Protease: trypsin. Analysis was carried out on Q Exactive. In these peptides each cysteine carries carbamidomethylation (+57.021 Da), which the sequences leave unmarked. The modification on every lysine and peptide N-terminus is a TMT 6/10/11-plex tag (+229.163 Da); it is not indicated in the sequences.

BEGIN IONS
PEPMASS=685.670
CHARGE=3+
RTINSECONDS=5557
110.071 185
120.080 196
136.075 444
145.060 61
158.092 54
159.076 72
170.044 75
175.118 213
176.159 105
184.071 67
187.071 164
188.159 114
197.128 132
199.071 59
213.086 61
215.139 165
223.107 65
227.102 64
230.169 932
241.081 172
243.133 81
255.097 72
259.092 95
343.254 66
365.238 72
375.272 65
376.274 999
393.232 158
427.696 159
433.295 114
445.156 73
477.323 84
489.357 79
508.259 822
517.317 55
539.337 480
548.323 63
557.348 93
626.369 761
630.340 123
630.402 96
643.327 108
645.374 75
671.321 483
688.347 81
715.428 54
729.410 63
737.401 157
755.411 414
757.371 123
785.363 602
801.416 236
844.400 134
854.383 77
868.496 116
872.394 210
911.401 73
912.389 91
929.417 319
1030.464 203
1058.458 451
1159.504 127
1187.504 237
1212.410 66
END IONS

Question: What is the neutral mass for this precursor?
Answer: 2053.988 Da; that is (m/z − 1.00728) times 3.

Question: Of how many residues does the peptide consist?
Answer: Its length is 13 residues.

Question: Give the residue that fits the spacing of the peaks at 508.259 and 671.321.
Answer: Peak-to-peak difference 163.062; matches tyrosine (Y), residue mass 163.063.

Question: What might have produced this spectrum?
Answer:
1. YDYNSGEELESYK (near certain)

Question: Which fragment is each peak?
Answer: 136.075 immonium Y; 145.060 int. SG; 159.076 int. GE-CO; 187.071 int. GE; 215.139 int. EL-CO; 230.169 cleaved tag; 241.081 int. EE-H2O; 243.133 int. EL; 259.092 int. EE; 365.238 a1; 376.274 y1; 393.232 b1; 508.259 b2; 539.337 y2; 626.369 y3; 643.327 a3; 671.321 b3; 737.401 y4-H2O; 755.411 y4; 757.371 a4; 785.363 b4; 844.400 a5; 854.383 b5-H2O; 868.496 y5; 872.394 b5; 911.401 b6-H2O; 912.389 b6-NH3; 929.417 b6; 1030.464 a7; 1058.458 b7; 1159.504 a8; 1187.504 b8

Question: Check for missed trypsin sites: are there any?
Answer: There are none.

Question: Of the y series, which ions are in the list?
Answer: y1, y2, y3, y4 and y5.

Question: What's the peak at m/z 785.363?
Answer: The ion observed at m/z 785.363 is b4. It represents the first 4 residues (YDYN), charge 1+.

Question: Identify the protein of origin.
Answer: Serine-threonine kinase receptor-associated protein (STRAP, Q9Y3F4), residues 250 to 262.